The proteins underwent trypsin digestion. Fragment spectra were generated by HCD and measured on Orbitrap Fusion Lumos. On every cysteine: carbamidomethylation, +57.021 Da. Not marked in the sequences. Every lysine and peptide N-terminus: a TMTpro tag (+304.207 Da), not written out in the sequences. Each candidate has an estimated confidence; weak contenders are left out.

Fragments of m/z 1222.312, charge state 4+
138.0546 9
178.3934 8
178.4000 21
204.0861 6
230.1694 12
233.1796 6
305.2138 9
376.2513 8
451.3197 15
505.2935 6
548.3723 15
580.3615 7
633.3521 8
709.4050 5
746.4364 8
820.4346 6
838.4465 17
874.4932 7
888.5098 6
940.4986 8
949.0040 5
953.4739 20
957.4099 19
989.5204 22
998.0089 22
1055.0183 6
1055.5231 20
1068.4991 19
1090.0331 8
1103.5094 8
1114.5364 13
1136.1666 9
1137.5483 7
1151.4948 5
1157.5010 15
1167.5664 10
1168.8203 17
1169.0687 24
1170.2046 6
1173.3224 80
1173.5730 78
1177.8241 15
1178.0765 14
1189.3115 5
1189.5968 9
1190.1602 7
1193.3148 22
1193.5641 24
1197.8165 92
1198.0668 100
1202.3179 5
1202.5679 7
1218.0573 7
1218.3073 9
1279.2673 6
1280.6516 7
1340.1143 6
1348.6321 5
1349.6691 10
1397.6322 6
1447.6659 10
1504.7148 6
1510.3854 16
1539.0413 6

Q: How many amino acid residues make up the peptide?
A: Length: 30 residues.

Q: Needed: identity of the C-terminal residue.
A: K, lysine.

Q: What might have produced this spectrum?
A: AEQLQDAEEEKDDS(ph)NEEENKDS(ph)LVDDEEEK - 0.99

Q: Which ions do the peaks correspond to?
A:
mz,ion
305.2138,whole tag
376.2513,b1
451.3197,y1
505.2935,b2
580.3615,y2
633.3521,b3
709.4050,y3
746.4364,b4
820.4346,y4-18
838.4465,y4
874.4932,b5
940.4986,b11^2
949.0040,y11-98^2
953.4739,y5
989.5204,b6
998.0089,b12^2
1055.0183,y12^2
1055.5231,b13^2
1068.4991,y6
1090.0331,b14-98^2
1167.5664,y7
1189.5968,b8
1197.8165,precursor-98^4
1198.0668,precursor-98^4 iso1
1218.0573,precursor-17^4
1218.3073,precursor-17^4 iso1
1280.6516,y8
1340.1143,y17-98^2
1349.6691,y9-98
1397.6322,b19-98^2